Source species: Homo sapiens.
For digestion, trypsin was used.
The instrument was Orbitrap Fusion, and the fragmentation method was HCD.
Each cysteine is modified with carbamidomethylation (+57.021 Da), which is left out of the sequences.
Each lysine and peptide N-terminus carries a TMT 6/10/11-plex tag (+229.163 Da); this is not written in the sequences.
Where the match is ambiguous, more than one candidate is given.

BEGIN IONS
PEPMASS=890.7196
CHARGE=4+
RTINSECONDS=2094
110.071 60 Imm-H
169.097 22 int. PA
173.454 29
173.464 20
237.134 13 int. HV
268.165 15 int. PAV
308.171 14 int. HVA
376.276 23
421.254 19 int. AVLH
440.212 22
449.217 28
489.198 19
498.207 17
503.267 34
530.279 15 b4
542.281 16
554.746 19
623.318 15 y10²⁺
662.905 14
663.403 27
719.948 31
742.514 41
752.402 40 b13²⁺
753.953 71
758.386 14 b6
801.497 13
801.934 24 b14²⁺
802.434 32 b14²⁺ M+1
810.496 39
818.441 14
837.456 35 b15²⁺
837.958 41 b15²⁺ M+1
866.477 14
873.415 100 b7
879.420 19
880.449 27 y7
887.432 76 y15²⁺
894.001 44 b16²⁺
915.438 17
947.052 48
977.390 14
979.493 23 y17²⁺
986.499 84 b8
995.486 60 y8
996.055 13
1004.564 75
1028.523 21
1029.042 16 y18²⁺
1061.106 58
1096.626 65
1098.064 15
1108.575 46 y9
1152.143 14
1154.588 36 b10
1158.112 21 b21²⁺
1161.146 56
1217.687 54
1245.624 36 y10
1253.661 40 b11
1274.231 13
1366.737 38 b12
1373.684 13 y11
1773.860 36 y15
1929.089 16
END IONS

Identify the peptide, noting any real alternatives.
GGEGIDDLPAVLHVAIPATMQHIDYQLETAR
Est. probability: 99%

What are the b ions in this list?
b4, b6, b7, b8, b10, b11, b12, b13, b14, b15, b16 and b21.

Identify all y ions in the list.
y7, y8, y9, y10, y11, y15, y17 and y18.

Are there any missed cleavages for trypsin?
No missed sites.

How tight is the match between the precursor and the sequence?
A theoretical m/z of 890.7159 puts the error at +4.2 ppm.